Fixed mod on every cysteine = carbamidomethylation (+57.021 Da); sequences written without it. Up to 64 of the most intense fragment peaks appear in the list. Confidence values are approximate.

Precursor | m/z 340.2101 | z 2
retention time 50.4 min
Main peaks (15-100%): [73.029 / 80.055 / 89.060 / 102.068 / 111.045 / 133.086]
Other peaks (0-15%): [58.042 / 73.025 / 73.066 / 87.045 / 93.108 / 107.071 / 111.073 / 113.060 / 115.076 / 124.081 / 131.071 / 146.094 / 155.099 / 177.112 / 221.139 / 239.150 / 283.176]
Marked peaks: none
Candidate sequences: no confident match

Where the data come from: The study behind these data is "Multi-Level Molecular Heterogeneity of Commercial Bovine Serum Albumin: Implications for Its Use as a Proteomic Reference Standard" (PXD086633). Material from Bos taurus was analysed. Sample details: material: commercial serum albumin preparation; commercial source: Amersham/GE Healthcare; extract: reduced, carbamidomethylated, trypsin digest. Enzymatic digestion was performed using trypsin. Spectra were acquired by HCD fragmentation; the instrument was Q Exactive.